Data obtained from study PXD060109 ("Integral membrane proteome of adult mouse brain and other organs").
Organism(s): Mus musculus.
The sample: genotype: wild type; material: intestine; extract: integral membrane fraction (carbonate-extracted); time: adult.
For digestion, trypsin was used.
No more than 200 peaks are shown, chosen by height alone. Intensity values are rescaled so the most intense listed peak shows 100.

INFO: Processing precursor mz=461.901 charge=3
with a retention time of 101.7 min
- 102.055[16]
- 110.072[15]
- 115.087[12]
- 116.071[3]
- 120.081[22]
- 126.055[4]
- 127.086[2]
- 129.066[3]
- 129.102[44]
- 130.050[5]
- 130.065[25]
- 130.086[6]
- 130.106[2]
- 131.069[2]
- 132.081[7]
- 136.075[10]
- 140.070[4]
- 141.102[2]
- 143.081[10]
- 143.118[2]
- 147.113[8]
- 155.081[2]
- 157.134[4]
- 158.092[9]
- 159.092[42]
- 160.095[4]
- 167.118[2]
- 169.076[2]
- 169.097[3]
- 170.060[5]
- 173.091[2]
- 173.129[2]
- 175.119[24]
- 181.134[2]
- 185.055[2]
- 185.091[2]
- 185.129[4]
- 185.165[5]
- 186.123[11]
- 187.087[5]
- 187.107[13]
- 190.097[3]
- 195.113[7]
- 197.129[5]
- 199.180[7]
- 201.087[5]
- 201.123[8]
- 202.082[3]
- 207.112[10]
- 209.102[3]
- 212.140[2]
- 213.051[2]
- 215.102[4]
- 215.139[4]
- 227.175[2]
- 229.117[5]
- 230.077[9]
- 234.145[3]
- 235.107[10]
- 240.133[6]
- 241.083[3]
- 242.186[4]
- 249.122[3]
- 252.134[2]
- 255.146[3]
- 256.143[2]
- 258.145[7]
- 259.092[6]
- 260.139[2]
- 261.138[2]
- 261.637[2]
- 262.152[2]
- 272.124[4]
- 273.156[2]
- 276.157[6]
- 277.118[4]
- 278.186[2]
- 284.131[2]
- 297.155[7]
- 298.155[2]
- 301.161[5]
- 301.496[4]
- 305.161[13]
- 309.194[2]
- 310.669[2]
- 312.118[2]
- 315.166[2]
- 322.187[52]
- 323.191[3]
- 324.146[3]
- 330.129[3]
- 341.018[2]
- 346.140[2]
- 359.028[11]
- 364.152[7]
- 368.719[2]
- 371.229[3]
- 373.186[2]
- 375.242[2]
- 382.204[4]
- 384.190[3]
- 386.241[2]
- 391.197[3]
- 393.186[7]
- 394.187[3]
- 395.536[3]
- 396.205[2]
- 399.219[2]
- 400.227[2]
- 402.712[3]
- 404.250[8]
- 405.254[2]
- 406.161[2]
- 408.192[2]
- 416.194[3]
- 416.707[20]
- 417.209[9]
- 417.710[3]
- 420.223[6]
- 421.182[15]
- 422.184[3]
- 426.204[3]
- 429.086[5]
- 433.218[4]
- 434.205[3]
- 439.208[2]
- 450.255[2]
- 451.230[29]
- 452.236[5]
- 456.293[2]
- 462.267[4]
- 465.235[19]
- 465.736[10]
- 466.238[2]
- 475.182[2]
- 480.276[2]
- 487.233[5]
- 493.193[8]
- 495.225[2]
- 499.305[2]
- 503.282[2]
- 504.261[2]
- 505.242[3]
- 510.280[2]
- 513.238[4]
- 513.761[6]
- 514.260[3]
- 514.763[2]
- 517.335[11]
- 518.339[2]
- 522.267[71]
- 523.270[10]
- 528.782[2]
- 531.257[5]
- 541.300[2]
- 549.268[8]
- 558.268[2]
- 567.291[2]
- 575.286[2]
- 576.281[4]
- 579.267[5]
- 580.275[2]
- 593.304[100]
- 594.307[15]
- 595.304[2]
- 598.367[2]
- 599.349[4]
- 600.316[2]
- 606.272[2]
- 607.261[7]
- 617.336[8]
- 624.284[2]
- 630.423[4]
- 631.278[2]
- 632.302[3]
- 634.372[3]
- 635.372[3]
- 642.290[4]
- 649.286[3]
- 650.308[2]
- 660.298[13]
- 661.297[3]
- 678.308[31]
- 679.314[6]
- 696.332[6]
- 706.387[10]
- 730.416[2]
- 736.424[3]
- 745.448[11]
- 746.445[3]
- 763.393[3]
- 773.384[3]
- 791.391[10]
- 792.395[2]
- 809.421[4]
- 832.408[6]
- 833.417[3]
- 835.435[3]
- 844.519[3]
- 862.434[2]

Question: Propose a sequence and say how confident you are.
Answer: GKSFEEIAAEFR
Confidence in the match: 0.99

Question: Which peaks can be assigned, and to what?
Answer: 102.06 imm E | 115.09 internal AA-CO | 120.08 imm F | 143.08 internal AA | 157.13 internal IA-CO | 158.09 y1-NH3 | 169.10 b2-NH3 | 173.09 internal AE-CO | 175.12 y1 | 185.13 internal IA | 186.12 b2 | 201.09 internal AE | 207.11 internal SF-CO | 235.11 internal SF | 241.08 internal EE-H2O | 249.12 internal FE-CO | 255.15 b3-H2O | 259.09 internal EE | 261.64 y4^2+ | 272.12 internal AAE | 273.16 b3 | 277.12 internal FE | 297.16 y5^2+ | 305.16 y2-NH3 | 322.19 y2 | 323.19 y2 M+1 | 346.14 internal SFE-H2O | 364.15 internal SFE | 406.16 internal FEE | 420.22 b4 | 433.22 y3-H2O | 434.21 y3-NH3 | 451.23 y3 | 452.24 y3 M+1 | 493.19 internal SFEE | 504.26 y4-H2O | 505.24 y4-NH3 | 522.27 y4 | 523.27 y4 M+1 | 531.26 b5-H2O | 549.27 b5 | 576.28 y5-NH3 | 593.30 y5 | 594.31 y5 M+1 | 660.30 b6-H2O | 661.30 b6-H2O M+1 | 678.31 b6 | 679.31 b6 M+1 | 706.39 y6 | 763.39 a7 | 773.38 b7-H2O | 791.39 b7 | 792.40 b7 M+1 | 835.44 y7 | 862.43 b8

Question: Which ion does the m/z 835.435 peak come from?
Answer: m/z 835.435 is assigned as y7, that is, the last 7 residues (EIAAEFR), charge 1+.

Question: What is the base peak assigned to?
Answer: mz=593.304; ion=y5; description=the last 5 residues (AAEFR), charge 1+

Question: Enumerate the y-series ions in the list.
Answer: y1, y2, y3, y4, y5, y6 and y7.